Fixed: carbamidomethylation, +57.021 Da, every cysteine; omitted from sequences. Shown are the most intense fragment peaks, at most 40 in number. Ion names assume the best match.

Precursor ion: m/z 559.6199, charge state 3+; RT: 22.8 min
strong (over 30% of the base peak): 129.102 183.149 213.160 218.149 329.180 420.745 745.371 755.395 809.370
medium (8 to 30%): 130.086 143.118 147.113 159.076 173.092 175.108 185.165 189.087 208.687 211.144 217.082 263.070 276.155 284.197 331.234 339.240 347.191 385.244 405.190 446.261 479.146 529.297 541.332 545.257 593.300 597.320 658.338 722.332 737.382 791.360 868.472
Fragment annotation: 129.10 [y1-18], 130.09 [y1-17], 147.11 [y1], 159.08 [int. TG], 183.15 [a2], 189.09 [int. SE-28], 211.14 [b2], 217.08 [int. SE], 218.15 [y2], 263.07 [int. M(+15.99)D], 331.23 [y3], 339.24 [b3], 405.19 [y7^2], 446.26 [y4], 479.15 [int. SEM(+15.99)D], 529.30 [y5-64], 593.30 [y5], 597.32 [b5], 658.34 [y6-64], 722.33 [y6], 737.38 [b7-18], 745.37 [y7-64], 755.40 [b7], 791.36 [y7-18], 809.37 [y7], 868.47 [b8]
Interpretation: PLKEETGISEM(+15.99)DIAK
Match confidence: 99%
Mods: oxidation on M11
Molecular formula: C71H121N17O27S
Precursor mass error: +2.4 ppm
Bonds covered: 11 of 14
Observed mass: 1675.838 Da
Order not shown by the fragments: P1-L2, T6-G7

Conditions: For digestion, trypsin was used. Instrument used: Q Exactive. Fragmentation used: HCD.